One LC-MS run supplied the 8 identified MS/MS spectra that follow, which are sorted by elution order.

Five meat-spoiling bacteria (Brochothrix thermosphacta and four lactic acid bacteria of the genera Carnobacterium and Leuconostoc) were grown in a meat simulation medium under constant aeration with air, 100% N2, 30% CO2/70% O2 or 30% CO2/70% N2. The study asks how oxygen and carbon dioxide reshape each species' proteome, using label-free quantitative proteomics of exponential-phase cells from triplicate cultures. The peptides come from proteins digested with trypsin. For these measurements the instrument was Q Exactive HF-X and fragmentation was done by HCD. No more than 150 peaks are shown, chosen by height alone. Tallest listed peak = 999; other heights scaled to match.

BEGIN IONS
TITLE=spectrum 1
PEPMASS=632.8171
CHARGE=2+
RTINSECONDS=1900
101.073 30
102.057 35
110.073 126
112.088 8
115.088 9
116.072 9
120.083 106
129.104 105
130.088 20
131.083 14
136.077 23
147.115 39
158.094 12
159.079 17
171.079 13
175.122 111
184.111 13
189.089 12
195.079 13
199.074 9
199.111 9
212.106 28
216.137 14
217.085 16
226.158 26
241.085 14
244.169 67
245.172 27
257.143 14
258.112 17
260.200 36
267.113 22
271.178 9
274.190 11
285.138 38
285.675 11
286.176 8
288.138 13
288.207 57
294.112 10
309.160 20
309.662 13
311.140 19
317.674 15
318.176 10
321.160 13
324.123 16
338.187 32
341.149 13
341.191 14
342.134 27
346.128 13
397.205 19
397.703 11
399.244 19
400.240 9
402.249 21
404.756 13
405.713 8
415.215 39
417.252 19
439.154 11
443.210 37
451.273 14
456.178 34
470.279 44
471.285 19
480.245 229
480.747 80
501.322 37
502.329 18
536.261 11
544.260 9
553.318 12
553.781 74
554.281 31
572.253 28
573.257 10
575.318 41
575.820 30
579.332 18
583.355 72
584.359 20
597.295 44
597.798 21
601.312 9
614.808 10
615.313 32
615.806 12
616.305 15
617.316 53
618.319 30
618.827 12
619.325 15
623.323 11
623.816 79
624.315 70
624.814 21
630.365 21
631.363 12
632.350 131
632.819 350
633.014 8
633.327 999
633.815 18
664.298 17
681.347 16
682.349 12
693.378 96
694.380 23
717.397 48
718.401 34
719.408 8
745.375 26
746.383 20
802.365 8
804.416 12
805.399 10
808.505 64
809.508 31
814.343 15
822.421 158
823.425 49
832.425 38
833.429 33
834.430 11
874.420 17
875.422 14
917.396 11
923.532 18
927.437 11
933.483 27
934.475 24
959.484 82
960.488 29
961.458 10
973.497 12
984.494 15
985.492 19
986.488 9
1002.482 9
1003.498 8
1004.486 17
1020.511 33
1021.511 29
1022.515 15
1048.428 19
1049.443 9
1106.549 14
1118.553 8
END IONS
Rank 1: ASFHENQIYR (99%)
Molecular formula: C56H81N17O17 | Residues the ladder does not order: none
Ions assigned: 101.073 imm Q | 102.057 imm E | 110.073 imm H | 112.088 imm R-NH3 | 120.083 imm F | 131.083 a2 | 136.077 imm Y | 158.094 y1-NH3 | 159.079 b2 | 175.122 y1 | 257.143 int FH-CO | 267.113 int HE | 285.138 int FH | 288.138 b3-H2O | 321.160 y2-NH3 | 338.187 y2 | 415.215 a4 | 443.210 b4 | 451.273 y3 | 480.245 y7²⁺ | 480.747 y7²⁺+i | 544.260 a5 | 553.781 y8²⁺ | 554.281 y8²⁺+i | 572.253 b5 | 573.257 b5+i | 579.332 y4 | 597.295 y9²⁺ | 597.798 y9²⁺+i | 623.816 prec-H2O²⁺ | 624.315 prec-H2O²⁺+i | 624.814 prec-H2O²⁺+2i | 632.819 prec²⁺ | 693.378 y5 | 694.380 y5+i | 804.416 y6-H2O | 805.399 y6-NH3 | 822.421 y6 | 823.425 y6+i | 927.437 b8 | 959.484 y7 | 960.488 y7+i | 1106.549 y8
Further peaks fit a co-eluting peptide: RLEAM(+15.99)QESTDSEVQVR (3+), giving 274.190 y2 | 402.249 y3 | 470.279 b4 | 501.322 y4 | 617.316 b5 | 630.365 y5 | 717.397 y6 | 745.375 b6 | 832.425 y7 | 874.420 b7 | 961.458 b8 | 1020.511 y9

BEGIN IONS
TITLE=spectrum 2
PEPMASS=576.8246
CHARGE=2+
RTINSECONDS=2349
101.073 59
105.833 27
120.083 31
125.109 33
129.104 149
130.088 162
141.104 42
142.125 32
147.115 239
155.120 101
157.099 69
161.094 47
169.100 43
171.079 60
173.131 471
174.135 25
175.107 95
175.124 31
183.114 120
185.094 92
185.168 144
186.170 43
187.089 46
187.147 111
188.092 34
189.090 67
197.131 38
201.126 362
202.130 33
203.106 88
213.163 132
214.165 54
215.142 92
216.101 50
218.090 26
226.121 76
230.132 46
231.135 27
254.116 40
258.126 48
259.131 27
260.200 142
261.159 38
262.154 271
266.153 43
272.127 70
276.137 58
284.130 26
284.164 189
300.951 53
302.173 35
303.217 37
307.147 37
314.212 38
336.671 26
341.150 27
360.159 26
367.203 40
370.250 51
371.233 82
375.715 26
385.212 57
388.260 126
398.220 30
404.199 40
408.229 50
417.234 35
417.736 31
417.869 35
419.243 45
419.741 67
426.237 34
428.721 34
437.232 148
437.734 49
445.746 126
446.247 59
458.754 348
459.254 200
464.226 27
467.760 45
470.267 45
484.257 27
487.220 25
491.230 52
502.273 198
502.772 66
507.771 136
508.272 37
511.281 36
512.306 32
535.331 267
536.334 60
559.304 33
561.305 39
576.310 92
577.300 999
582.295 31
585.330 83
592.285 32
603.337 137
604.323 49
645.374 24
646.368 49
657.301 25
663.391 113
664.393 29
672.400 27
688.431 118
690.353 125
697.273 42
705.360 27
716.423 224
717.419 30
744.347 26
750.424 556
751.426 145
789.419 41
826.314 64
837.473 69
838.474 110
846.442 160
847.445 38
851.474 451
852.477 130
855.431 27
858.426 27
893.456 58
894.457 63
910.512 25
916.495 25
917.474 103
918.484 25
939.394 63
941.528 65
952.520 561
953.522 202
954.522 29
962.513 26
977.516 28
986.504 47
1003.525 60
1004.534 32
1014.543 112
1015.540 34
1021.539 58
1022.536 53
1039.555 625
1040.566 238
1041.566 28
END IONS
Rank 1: ISTTSQFQIK (99%)
Molecular formula: C51H85N13O17 | Residues the ladder does not order: none
Ions assigned: 101.073 imm Q | 120.083 imm F | 129.104 y1-H2O | 130.088 y1-NH3 | 147.115 y1 | 161.094 int ST-CO | 171.079 int ST-H2O | 173.131 a2 | 174.135 a2+i | 183.114 b2-H2O | 185.094 int TT-H2O | 189.090 int ST | 201.126 b2 | 202.130 b2+i | 203.106 int TT | 216.101 int SQ | 260.200 y2 | 276.137 int QF | 284.164 b3-H2O | 302.173 b3 | 367.203 y6-NH3²⁺ | 370.250 y3-H2O | 371.233 y3-NH3 | 375.715 y6²⁺ | 385.212 b4-H2O | 388.260 y3 | 404.199 int QFQ | 417.234 y7-H2O²⁺ | 417.736 y7-H2O²⁺+i | 426.237 y7²⁺ | 467.760 y8-H2O²⁺ | 491.230 int SQFQ | 511.281 y9-H2O²⁺ | 535.331 y4 | 536.334 y4+i | 646.368 y5-NH3 | 663.391 y5 | 664.393 y5+i | 750.424 y6 | 751.426 y6+i | 851.474 y7 | 852.477 y7+i | 893.456 b8 | 894.457 b8+i | 952.520 y8 | 953.522 y8+i | 954.522 y8+2i | 1021.539 y9-H2O | 1022.536 y9-H2O+i | 1039.555 y9 | 1040.566 y9+i | 1041.566 y9+2i
Further peaks fit a co-eluting peptide: RTMITLPAGVEEEKR (3+), giving 303.217 y2 | 561.305 y4 | 603.337 b5 | 690.353 y5 | 716.423 b6 | 789.419 y6 | 846.442 y7

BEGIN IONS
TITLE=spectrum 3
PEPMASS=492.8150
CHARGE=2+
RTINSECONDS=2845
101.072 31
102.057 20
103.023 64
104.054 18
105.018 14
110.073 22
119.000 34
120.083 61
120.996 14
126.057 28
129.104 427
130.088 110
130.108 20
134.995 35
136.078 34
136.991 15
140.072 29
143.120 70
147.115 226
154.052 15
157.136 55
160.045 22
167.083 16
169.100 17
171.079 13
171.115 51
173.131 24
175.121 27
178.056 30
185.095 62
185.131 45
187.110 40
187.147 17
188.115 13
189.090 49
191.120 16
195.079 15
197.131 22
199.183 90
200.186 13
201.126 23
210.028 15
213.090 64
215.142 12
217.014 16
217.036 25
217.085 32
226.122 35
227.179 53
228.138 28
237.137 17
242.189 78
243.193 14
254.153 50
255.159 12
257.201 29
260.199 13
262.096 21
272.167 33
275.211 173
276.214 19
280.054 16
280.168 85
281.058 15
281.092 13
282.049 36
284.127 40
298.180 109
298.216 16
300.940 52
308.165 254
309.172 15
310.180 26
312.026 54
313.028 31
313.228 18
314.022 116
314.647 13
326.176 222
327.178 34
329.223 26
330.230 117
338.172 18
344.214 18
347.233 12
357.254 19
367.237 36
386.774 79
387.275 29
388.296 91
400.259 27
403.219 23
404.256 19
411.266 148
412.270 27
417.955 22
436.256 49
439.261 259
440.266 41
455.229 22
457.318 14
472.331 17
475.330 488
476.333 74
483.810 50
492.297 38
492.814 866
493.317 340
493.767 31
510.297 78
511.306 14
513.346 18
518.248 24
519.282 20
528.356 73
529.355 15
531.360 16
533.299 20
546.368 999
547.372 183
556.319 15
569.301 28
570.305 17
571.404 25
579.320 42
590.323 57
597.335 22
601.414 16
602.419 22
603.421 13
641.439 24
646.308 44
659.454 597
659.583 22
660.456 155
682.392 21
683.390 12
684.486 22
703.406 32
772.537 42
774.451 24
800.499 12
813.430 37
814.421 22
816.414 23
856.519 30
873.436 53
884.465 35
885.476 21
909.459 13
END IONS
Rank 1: (-17.03)-QTILASLKK (99%)
Molecular formula: C45H81N11O13 | Residues the ladder does not order: Q1-T2
Ions assigned: 101.072 imm Q | 129.104 y1-H2O | 130.088 y1-NH3 | 130.108 y1-H2O+i | 147.115 y1 | 157.136 int LA-CO | 173.131 int SL-CO | 185.095 a2 | 185.131 int LA | 187.147 int TI-CO | 195.079 b2-H2O | 197.131 int TI-H2O | 199.183 int IL-CO | 200.186 int IL-CO+i | 201.126 int SL | 213.090 b2 | 215.142 int TI | 227.179 int IL | 242.189 int LK | 243.193 int LK+i | 257.201 y2-H2O | 275.211 y2 | 276.214 y2+i | 298.180 a3 | 298.216 int ILA | 308.165 b3-H2O | 326.176 b3 | 327.178 b3+i | 329.223 int SLK | 330.230 y6²⁺ | 386.774 y7²⁺ | 387.275 y7²⁺+i | 388.296 y3 | 400.259 int ASLK | 411.266 a4 | 412.270 a4+i | 439.261 b4 | 440.266 b4+i | 457.318 y4-H2O | 475.330 y4 | 476.333 y4+i | 483.810 prec-H2O²⁺ | 492.814 prec²⁺ | 493.317 prec²⁺+i | 510.297 b5 | 528.356 y5-H2O | 529.355 y5-H2O+i | 546.368 y5 | 547.372 y5+i | 579.320 b6-H2O | 597.335 b6 | 641.439 y6-H2O | 659.454 y6 | 660.456 y6+i | 772.537 y7

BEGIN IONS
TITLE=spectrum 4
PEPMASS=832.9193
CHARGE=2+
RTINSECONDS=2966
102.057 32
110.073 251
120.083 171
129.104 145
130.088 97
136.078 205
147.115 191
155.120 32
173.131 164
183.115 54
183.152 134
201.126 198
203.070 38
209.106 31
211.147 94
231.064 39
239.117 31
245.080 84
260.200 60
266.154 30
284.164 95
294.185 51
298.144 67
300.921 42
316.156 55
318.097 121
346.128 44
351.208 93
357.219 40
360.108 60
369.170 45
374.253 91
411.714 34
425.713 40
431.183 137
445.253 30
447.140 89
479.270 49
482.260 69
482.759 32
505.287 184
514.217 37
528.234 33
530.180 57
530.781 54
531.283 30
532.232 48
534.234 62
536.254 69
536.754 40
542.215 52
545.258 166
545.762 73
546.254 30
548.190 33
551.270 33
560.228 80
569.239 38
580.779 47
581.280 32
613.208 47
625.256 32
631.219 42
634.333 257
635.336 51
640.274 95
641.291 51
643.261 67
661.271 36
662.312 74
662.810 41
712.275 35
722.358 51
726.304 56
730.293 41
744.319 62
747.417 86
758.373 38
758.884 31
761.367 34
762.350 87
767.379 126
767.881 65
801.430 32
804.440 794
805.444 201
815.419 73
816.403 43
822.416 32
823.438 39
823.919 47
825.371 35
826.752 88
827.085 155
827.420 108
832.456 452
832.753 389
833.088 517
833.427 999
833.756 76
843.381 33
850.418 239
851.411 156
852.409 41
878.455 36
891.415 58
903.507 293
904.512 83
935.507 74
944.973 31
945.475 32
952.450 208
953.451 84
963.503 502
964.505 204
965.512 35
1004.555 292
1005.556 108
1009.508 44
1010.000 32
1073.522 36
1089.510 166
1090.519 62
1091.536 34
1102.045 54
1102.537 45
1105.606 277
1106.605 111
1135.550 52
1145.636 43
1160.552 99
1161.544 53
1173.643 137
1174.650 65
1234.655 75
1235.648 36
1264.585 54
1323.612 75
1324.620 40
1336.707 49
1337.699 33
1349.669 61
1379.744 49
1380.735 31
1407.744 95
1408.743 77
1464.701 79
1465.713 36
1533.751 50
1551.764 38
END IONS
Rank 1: LSDDETTVGIEMNLK (99%)
Molecular formula: C69H117N17O28S | Residues the ladder does not order: L1-S2, M12-N13
Ions assigned: 102.057 imm E | 129.104 y1-H2O | 130.088 y1-NH3 | 147.115 y1 | 173.131 a2 | 183.115 b2-H2O | 201.126 b2 | 260.200 y2 | 298.144 b3-H2O | 316.156 b3 | 318.097 int SDD | 346.128 int DET | 357.219 y3-NH3 | 360.108 int DDE | 431.183 b4 | 447.140 int SDDE | 505.287 y4 | 532.232 a5 | 542.215 b5-H2O | 560.228 b5 | 634.333 y5 | 635.336 y5+i | 643.261 b6-H2O | 661.271 b6 | 744.319 b7-H2O | 747.417 y6 | 804.440 y7 | 805.444 y7+i | 823.919 prec-H2O²⁺ | 843.381 b8-H2O | 903.507 y8 | 904.512 y8+i | 1004.555 y9 | 1005.556 y9+i | 1105.606 y10 | 1106.605 y10+i | 1160.552 b11 | 1234.655 y11 | 1235.648 y11+i | 1349.669 y12 | 1464.701 y13 | 1465.713 y13+i

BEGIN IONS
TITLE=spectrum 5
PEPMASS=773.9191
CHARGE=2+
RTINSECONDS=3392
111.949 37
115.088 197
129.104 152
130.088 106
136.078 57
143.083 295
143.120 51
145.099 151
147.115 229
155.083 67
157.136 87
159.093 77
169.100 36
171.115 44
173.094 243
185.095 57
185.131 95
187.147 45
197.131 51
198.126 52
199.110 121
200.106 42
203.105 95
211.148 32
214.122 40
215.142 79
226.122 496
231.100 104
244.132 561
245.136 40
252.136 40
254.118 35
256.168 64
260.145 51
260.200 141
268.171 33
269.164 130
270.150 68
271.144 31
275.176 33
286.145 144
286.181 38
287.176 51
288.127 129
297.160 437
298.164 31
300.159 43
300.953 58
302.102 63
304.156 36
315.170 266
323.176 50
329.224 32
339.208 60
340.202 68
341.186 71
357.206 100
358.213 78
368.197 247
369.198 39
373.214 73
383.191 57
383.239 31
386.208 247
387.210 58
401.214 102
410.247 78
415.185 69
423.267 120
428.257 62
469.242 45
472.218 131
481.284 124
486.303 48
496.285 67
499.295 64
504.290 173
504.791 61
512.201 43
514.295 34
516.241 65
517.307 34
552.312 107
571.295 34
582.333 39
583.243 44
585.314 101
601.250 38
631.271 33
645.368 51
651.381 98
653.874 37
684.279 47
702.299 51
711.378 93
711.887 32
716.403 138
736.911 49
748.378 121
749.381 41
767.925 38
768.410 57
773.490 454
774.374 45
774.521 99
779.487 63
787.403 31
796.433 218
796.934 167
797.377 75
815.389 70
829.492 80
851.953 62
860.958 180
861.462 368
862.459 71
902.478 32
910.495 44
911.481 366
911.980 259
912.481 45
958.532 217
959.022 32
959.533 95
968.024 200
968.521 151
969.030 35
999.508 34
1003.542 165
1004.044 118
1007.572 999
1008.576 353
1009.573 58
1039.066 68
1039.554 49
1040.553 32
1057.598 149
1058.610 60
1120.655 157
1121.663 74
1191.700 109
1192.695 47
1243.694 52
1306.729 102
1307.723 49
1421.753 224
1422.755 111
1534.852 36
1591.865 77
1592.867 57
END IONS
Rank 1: TTTWVEIAQEIQK (85%) or something else (15%)
Molecular formula: C69H111N17O23 | Residues the ladder does not order: E10-I11
Ions assigned: 129.104 y1-H2O | 130.088 y1-NH3 | 147.115 y1 | 159.093 imm W | 185.095 b2-H2O | 203.105 b2 | 275.176 y2 | 286.145 b3-H2O | 304.156 b3 | 499.295 y4-H2O | 517.307 y4 | 571.295 b5-H2O | 645.368 y5 | 716.403 y6 | 829.492 y7 | 902.478 b8 | 958.532 y8 | 959.533 y8+i | 1057.598 y9 | 1243.694 y10

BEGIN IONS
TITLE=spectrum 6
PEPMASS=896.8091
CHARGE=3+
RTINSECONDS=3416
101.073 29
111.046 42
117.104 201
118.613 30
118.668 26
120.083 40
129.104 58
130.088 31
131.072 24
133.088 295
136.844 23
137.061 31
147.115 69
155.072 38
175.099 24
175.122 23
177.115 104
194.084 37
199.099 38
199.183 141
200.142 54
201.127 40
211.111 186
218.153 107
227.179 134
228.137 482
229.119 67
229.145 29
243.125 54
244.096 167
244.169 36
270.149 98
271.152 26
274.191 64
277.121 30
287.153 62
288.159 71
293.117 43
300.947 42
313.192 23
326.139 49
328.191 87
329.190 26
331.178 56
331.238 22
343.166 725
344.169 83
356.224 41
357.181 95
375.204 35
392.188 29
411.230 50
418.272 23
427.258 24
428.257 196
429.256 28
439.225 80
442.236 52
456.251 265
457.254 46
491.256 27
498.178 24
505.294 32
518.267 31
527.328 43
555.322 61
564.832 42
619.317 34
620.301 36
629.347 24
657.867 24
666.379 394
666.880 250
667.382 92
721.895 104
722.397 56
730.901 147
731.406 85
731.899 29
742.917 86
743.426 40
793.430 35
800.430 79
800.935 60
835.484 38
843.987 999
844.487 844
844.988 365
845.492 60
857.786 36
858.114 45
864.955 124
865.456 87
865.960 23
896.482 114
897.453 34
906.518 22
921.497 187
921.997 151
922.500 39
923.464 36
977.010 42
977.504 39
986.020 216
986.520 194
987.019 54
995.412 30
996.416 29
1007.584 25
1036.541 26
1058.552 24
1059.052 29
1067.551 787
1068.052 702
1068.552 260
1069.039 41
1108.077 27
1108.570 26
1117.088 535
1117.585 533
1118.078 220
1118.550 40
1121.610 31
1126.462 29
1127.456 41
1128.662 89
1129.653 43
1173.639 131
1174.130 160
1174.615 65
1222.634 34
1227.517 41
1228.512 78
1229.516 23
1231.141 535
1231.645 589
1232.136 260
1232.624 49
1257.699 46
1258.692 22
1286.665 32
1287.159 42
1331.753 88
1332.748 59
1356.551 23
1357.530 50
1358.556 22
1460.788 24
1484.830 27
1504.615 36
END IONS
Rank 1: VQDIVYELEDQVEPLREQSSIAK (99%)
Molecular formula: C117H190N30O42 | Residues the ladder does not order: V1-Q2, Q11-V12, P14-S19
Ions assigned: 101.073 imm Q | 129.104 y1-H2O | 130.088 y1-NH3 | 147.115 y1 | 200.142 a2 | 201.127 y2-NH3 | 211.111 b2-NH3 | 218.153 y2 | 228.137 b2 | 229.119 int DI | 244.096 int QD | 270.149 int SSI-H2O | 271.152 int SSI-H2O+i | 288.159 int SSI | 293.117 int YE | 326.139 b3-NH3 | 328.191 int DIV | 331.238 y3 | 343.166 b3 | 344.169 b3+i | 357.181 int QDI | 392.188 int VYE | 418.272 y4 | 428.257 a4 | 429.256 a4+i | 439.225 b4-NH3 | 456.251 b4 | 457.254 b4+i | 491.256 int DIVY | 527.328 a5 | 555.322 b5 | 564.832 y10²⁺ | 629.347 y11²⁺ | 742.917 y13²⁺ | 800.430 y14²⁺ | 800.935 y14²⁺+i | 864.955 y15²⁺ | 865.456 y15²⁺+i | 865.960 y15²⁺+2i | 921.497 y16²⁺ | 921.997 y16²⁺+i | 922.500 y16²⁺+2i | 977.010 y17-H2O²⁺ | 977.504 y17-H2O²⁺+i | 986.020 y17²⁺ | 986.520 y17²⁺+i | 987.019 y17²⁺+2i | 1058.552 y18-H2O²⁺ | 1059.052 y18-H2O²⁺+i | 1067.551 y18²⁺ | 1068.052 y18²⁺+i | 1068.552 y18²⁺+2i | 1108.077 y19-H2O²⁺ | 1108.570 y19-H2O²⁺+i | 1117.088 y19²⁺ | 1117.585 y19²⁺+i | 1118.078 y19²⁺+2i | 1128.662 y10 | 1173.639 y20²⁺ | 1222.634 y21-NH3²⁺ | 1231.141 y21²⁺ | 1231.645 y21²⁺+i | 1232.136 y21²⁺+2i | 1257.699 y11 | 1258.692 y11+i | 1286.665 y22-NH3²⁺ | 1287.159 y22-NH3²⁺+i | 1484.830 y13

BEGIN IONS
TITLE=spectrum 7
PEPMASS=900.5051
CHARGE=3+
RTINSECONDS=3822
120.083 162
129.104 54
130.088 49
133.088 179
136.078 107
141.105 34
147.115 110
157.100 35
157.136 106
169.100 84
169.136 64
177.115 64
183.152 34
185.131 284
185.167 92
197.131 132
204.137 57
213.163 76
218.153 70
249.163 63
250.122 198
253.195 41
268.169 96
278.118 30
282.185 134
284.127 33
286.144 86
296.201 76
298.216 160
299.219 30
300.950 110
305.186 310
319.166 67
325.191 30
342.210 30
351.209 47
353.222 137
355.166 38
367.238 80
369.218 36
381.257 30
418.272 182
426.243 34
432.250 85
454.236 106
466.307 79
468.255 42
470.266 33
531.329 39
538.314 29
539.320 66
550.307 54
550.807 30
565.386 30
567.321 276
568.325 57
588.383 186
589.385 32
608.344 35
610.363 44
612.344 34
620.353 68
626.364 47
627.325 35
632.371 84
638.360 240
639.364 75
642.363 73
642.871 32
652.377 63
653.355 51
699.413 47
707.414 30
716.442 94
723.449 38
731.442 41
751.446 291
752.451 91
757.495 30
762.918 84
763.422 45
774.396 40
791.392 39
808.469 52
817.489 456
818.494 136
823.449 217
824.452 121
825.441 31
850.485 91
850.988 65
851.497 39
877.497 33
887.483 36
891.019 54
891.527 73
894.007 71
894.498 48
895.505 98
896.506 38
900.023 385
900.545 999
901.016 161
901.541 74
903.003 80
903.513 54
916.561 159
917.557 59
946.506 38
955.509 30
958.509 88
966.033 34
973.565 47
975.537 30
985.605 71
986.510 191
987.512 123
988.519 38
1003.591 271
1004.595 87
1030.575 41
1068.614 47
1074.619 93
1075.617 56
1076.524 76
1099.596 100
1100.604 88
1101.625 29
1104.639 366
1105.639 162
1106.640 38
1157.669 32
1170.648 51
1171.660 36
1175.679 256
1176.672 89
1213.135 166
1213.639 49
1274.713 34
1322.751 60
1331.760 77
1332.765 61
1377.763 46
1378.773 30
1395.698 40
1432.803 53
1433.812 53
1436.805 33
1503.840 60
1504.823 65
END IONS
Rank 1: VGEPAIAIGSPLGTNFATSVTQGIISAK (99%)
Molecular formula: C120H199N31O39 | Residues the ladder does not order: V1-G2, P4-A5, P11-T14, G23-I24
Ions assigned: 120.083 imm F | 129.104 a2 | 130.088 y1-NH3 | 141.105 int PA-CO | 147.115 y1 | 157.100 b2 | 157.136 int AI-CO | 169.100 int PA | 185.131 int AI | 218.153 y2 | 268.169 int PLG | 282.185 int PAI | 284.127 int GEP | 286.144 b3 | 298.216 int IAI | 299.219 int IAI+i | 305.186 y3 | 353.222 int PAIA | 355.166 int GEPA | 369.218 int PLGT | 418.272 y4 | 426.243 a5 | 454.236 b5 | 466.307 int PAIAI | 567.321 b6 | 568.325 b6+i | 588.383 y6 | 589.385 y6+i | 610.363 a7 | 620.353 b7-H2O | 638.360 b7 | 639.364 b7+i | 699.413 y7-NH3 | 716.442 y7 | 723.449 a8 | 751.446 b8 | 752.451 b8+i | 808.469 b9 | 817.489 y8 | 818.494 y8+i | 877.497 b10-H2O | 894.007 y18-H2O²⁺ | 894.498 prec-H2O³⁺ | 895.505 b10 | 896.506 b10+i | 903.003 y18²⁺ | 916.561 y9 | 917.557 y9+i | 966.033 y20-H2O²⁺ | 1003.591 y10 | 1004.595 y10+i | 1104.639 y11 | 1105.639 y11+i | 1106.640 y11+2i | 1157.669 y12-H2O | 1175.679 y12 | 1322.751 y13 | 1377.763 b15 | 1378.773 b15+i | 1436.805 y14

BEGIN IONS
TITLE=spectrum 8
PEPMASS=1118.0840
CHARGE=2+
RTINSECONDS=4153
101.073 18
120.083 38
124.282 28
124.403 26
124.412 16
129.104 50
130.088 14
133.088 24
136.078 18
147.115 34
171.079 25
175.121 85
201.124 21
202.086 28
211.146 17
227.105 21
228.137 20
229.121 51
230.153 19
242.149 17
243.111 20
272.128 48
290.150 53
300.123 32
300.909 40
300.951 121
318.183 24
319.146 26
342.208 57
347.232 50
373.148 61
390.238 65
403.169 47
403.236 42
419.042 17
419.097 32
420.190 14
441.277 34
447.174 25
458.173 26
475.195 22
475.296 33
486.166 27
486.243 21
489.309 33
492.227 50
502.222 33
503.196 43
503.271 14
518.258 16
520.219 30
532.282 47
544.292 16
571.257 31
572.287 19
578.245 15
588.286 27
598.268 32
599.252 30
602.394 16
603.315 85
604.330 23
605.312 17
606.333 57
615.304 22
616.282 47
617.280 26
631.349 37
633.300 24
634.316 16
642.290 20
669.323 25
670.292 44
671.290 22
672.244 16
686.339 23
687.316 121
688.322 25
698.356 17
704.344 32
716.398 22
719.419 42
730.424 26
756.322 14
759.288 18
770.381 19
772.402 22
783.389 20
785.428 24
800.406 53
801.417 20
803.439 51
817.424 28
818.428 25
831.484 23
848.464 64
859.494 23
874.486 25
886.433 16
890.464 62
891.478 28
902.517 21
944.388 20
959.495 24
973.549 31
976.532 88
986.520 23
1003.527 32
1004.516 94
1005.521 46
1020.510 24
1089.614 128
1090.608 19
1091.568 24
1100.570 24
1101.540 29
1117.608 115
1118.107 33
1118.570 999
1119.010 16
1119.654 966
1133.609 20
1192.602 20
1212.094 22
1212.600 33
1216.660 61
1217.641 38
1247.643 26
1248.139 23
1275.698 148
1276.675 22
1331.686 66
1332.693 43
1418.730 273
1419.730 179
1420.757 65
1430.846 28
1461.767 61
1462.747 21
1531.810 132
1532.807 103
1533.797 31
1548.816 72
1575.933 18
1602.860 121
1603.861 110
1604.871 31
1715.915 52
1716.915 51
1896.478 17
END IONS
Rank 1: NSNGFLAISDVLNSSIAEIDR (99%)
Molecular formula: C95H155N27O35 | Residues the ladder does not order: N1-S2, N3-G4, V11-L12
Ions assigned: 120.083 imm F | 175.121 y1 | 201.124 int IS | 202.086 b2 | 228.137 int LN | 229.121 int ID | 290.150 y2 | 318.183 int GFL | 319.146 int NGF | 373.148 b4 | 403.236 y3 | 492.227 a5 | 503.196 b5-NH3 | 520.219 b5 | 532.282 y4 | 603.315 y5 | 605.312 a6 | 615.304 b6-H2O | 616.282 b6-NH3 | 617.280 b6-NH3+i | 633.300 b6 | 686.339 b7-H2O | 687.316 b7-NH3 | 688.322 b7-NH3+i | 704.344 b7 | 716.398 y6 | 785.428 y7-H2O | 800.406 b8-NH3 | 803.439 y7 | 817.424 b8 | 818.428 b8+i | 886.433 b9-H2O | 890.464 y8 | 1004.516 y9 | 1005.521 y9+i | 1100.570 y10-NH3 | 1101.540 b11-NH3 | 1216.660 y11 | 1331.686 y12 | 1332.693 y12+i | 1418.730 y13 | 1419.730 y13+i | 1531.810 y14 | 1532.807 y14+i | 1533.797 y14+2i | 1602.860 y15 | 1603.861 y15+i | 1604.871 y15+2i | 1715.915 y16 | 1716.915 y16+i